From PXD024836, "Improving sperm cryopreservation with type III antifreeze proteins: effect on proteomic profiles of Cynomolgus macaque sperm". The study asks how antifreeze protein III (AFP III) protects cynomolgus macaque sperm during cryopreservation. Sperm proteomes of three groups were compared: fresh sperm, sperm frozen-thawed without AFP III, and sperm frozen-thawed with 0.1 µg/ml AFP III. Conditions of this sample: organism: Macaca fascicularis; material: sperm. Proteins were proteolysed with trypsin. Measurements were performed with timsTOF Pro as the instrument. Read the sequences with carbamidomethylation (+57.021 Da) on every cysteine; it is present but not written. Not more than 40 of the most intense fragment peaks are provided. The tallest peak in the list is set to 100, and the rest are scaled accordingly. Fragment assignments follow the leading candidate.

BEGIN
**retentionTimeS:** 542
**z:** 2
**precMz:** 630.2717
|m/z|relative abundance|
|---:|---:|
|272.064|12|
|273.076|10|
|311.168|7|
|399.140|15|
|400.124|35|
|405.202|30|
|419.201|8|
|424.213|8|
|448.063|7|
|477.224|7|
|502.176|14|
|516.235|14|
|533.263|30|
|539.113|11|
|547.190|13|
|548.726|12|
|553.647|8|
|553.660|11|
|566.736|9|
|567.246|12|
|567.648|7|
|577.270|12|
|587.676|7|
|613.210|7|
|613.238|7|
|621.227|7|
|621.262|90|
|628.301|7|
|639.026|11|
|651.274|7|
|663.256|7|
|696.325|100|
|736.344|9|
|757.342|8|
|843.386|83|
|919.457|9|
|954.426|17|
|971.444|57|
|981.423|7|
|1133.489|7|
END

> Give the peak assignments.
b2-NH3 272.06, b3-H2O 399.14, b3-NH3 400.12, y3 405.20, y7-H2O^2+ 477.22, y4-NH3 516.24, y4 533.26, b4-NH3 547.19, int(QFYQ) 567.25, prec-H2O^2+ 621.26, y5 696.33, y6 843.39, y7-NH3 954.43, y7 971.44

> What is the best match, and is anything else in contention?
QCQFYQTER, 99%

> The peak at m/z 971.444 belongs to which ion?
m/z 971.444 is due to y7, that is, the last 7 residues (QFYQTER), charge 1+.

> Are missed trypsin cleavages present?
No missed sites.

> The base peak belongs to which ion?
m/z 696.325: y5, the last 5 residues (YQTER), charge 1+.